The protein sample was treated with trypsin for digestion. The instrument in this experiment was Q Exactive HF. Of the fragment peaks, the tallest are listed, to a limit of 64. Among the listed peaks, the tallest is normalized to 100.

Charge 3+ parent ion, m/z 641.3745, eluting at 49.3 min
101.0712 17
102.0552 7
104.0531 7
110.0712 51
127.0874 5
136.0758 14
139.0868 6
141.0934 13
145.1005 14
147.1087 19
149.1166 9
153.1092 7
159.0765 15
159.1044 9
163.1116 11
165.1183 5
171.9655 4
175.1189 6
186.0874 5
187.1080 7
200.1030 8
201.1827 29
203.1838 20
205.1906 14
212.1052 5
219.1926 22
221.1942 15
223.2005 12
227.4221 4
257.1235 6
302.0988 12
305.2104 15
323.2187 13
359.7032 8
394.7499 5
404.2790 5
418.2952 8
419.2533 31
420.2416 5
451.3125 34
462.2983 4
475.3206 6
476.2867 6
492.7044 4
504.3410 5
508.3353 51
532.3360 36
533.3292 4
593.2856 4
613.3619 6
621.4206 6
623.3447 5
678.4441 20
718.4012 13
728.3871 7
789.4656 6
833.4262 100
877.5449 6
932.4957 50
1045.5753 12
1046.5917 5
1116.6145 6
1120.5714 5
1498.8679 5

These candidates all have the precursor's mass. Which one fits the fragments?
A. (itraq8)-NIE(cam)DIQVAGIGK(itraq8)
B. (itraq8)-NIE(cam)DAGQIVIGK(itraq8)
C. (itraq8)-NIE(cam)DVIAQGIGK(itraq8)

C fits best. Matched b and y fragment ions: 8 for A, 7 for B and 12 for C.

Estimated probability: 90%
Peak assignments:
- 833.4262: b4
- 508.3353: y2
- 932.4957: b5
- 532.3360: b2
- 451.3125: y1
- 419.2533: b1
- 678.4441: y4
- 101.0712: Imm-Q
- 305.2104: whole tag
- 718.4012: b3
- 1045.5753: b6
- 302.0988: int E(cam)D
- 200.1030: int AQ
- 789.4656: y5-NH3
- 621.4206: y3
- 877.5449: y6
- 257.1235: int AQG
- 1116.6145: b7
- 504.3410: a2
- 186.0874: int QG